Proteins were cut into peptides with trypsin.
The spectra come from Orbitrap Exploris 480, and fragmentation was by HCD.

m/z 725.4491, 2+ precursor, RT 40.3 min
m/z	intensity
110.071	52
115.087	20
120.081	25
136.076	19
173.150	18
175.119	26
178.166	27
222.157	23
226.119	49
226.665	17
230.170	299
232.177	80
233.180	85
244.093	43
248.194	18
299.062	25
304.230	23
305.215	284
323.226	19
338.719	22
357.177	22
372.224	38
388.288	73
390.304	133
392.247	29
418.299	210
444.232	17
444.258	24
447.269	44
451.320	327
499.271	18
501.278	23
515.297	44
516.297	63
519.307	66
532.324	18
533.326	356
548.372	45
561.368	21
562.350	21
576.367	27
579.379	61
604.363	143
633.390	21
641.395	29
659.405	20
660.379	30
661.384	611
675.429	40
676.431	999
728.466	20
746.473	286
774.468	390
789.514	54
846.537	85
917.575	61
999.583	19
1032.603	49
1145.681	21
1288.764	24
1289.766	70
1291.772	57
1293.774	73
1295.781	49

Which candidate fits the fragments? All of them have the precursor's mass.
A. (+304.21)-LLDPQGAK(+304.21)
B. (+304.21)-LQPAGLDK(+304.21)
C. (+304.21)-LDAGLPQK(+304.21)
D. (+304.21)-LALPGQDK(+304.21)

(+304.21)-LDAGLPQK(+304.21), candidate C. Counting the matched b and y ions gives 5 for A, 4 for B, 13 for C and 4 for D.

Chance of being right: 99%
Annotated peaks:
y1 +K(+304.21): 451.320
y2 +Q: 579.379
y3 +P: 676.431
y4 +L: 789.514
y5 +G: 846.537
y6 +A: 917.575
y7 +D: 1032.603
b1 +(+304.21)-L: 418.299
b2 +D: 533.326
b3 +A: 604.363
b4 +G: 661.384
b5 +L: 774.468
b7 +PQ: 999.583
y2-H2O: 561.368
y2-NH3: 562.350
y3-NH3: 659.405
a1: 390.304
a3: 576.367
a4: 633.390
a5: 746.473
internal-PQ: 226.119
internal-DAG: 244.093
internal-DAGL: 357.177
intact tag: 305.215